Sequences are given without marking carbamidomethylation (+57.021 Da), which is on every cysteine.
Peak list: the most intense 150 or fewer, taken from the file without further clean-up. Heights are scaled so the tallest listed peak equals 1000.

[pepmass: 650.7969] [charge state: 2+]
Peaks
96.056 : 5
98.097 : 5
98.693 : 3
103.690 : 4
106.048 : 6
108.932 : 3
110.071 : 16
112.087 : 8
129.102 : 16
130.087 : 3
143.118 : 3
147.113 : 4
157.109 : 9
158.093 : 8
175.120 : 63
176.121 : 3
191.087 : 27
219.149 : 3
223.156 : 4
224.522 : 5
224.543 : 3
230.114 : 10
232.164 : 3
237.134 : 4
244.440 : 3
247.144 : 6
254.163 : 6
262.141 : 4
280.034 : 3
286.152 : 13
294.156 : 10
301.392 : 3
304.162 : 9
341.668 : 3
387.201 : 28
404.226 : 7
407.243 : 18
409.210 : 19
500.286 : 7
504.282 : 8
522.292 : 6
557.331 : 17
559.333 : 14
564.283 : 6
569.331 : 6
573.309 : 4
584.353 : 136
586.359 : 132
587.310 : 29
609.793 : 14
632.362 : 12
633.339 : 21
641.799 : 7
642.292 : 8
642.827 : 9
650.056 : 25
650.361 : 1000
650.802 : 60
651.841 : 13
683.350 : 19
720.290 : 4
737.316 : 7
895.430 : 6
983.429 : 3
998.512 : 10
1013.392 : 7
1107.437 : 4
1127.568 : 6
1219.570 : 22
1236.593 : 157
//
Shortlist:
- RPHCADEM[Oxidation]IR (highly likely, 90%)
Formula: C51H85N19O17S2
Precursor error: -1.5 ppm
Backbone bonds with an ion: 4 of 9
Source protein: Pyridoxamine 5'-phosphate oxidase (SRIMR7_02475, A0ABY3YSN9)
Protein's organism: Streptomyces rimosus
Measured neutral mass: 1299.579 Da
Identified fragments: 175.120 [y1], 564.283 [y4], 254.163 [b2], 737.316 [b6], 1013.392 [b8], 157.109 [y1-H2O], 158.093 [y1-NH3], 500.286 [y4-CH4SO], 237.134 [b2-NH3], 720.290 [b6-NH3], 641.799 [precursor-H2O(2+)], 642.292 [precursor-NH3(2+)], 650.802 [precursor(2+)], 110.071 [H immonium], 112.087 [R-NH3 immonium], 176.121 [y1 iso1]

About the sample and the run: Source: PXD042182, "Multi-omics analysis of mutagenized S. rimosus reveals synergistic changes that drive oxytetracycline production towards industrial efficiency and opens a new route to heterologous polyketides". Sample: Streptomyces rimosus subsp. rimosus. Sample conditions: material: cells. Protease used: trypsin. Mass spectrometer: Q Exactive HF. Fragment peaks have been charge-reduced to 1+ wherever their charge could be determined.